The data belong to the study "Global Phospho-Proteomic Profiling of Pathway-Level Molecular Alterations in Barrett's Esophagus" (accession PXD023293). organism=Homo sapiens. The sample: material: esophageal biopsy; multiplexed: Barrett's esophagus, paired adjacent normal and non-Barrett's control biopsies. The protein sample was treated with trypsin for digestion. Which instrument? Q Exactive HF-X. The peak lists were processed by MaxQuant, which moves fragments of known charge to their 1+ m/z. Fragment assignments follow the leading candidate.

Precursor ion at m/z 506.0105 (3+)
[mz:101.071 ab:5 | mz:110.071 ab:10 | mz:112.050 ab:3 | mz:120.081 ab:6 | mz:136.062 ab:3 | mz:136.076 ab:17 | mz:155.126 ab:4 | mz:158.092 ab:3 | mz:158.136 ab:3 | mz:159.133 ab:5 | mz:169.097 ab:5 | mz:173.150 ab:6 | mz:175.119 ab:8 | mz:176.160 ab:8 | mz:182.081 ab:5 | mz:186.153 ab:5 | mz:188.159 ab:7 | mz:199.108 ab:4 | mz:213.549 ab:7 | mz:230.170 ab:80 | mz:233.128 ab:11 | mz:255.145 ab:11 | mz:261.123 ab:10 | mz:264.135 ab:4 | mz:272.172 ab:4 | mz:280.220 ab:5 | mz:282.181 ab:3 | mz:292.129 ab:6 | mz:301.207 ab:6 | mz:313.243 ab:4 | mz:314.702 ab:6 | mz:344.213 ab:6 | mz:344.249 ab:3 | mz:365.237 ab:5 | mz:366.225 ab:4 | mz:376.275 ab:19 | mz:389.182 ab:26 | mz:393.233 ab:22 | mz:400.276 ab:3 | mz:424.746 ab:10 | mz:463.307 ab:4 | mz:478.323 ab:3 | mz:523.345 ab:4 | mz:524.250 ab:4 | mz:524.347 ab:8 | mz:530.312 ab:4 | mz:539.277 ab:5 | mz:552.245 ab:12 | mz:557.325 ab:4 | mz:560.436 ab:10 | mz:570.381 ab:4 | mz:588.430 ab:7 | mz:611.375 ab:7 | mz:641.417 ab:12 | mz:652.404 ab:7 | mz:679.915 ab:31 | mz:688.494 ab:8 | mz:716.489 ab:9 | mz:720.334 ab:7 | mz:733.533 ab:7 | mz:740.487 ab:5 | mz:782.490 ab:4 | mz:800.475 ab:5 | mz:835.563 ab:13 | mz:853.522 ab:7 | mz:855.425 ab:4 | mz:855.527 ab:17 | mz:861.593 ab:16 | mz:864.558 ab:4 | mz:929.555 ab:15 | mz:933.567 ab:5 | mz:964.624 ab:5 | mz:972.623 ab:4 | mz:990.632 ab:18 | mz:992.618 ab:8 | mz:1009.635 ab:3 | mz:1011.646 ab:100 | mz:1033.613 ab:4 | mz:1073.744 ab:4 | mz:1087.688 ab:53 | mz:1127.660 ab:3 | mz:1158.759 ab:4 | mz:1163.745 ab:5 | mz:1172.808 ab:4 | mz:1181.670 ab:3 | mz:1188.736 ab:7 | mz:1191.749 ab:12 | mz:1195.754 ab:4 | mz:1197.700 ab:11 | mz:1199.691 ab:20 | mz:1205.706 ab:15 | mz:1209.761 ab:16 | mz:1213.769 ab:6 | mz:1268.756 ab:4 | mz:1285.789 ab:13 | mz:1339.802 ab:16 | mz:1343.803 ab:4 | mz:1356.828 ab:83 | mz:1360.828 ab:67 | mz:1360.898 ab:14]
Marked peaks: 230.170 (intact tag), 344.213 (b1), 376.275 (y1), 557.325 (b3), 733.533 (y2), 1073.744 (y5), 1172.808 (y6)
Top candidate: [+229.1629]-NVNLIK[+229.1629]K[+229.1629] - likely, 80% / something else - long shot, 20%